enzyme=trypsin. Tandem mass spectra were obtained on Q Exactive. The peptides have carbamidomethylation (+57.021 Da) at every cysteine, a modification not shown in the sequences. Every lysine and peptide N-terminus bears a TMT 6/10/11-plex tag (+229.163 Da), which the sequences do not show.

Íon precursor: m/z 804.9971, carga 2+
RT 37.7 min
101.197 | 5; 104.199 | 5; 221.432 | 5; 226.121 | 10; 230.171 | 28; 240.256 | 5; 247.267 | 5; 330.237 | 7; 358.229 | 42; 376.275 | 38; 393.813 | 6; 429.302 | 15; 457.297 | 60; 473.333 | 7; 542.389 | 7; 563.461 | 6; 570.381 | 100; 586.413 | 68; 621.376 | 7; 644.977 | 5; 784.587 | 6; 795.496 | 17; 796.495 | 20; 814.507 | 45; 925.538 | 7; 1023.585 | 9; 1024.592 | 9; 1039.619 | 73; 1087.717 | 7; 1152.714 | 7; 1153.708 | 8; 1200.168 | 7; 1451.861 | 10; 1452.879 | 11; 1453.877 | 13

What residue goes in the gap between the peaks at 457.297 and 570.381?
With a residue mass of 113.084, leucine or isoleucine (L/I) matches the gap of 113.084.

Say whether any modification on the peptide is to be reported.
No.

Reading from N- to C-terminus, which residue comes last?
The residue is lysine (K).

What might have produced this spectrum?
QVLPQPMPIK
Reliability: high, 99%

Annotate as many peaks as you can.
226.121 internal PQ | 230.171 intact tag | 330.237 a(1) | 358.229 b(1) | 376.275 y(1) | 429.302 a(2) | 457.297 b(2) | 542.389 a(3) | 570.381 b(3) | 586.413 y(3) | 795.496 b(5) | 814.507 y(5) | 925.538 y(6)-NH3 | 1023.585 b(7) | 1024.592 b(7) M+1 | 1039.619 y(7)

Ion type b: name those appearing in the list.
b1, b2, b3, b5 and b7.

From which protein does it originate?
Rabphilin-3A (Rph3a, P47708), residues 161 to 170.

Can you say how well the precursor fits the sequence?
The expected m/z is 804.9992, making the error -2.6 ppm.

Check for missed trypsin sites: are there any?
No, none.